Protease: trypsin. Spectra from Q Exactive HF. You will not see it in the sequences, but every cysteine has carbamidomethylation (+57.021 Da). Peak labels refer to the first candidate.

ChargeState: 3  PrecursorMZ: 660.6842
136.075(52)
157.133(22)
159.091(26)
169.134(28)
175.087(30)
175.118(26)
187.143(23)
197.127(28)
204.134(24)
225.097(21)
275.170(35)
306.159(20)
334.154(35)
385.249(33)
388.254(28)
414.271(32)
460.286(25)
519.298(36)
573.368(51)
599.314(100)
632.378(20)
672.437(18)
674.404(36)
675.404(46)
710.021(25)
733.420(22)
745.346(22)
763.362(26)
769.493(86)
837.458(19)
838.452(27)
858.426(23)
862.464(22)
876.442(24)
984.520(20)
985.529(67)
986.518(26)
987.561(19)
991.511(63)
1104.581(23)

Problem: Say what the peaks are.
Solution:
y2 +GK	204.134
y3 +A	275.170
y4 +L	388.254
y5 +M	519.298
y6 +I	632.378
y7 +T	733.420
y8 +E	862.464
y9 +E	991.511
y10 +I	1104.581
b7	763.362
b8 +L	876.442
b7-H2O	745.346
b8-H2O	858.426
a2	157.133
imm Y	136.075

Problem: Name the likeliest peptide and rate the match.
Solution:
1) LATEGYQLIEETIMLAGK (prob. 99%)

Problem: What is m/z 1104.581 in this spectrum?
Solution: The peak at m/z 1104.581 belongs to y10, i.e. the last 10 residues (IEETIMLAGK), charge 1+.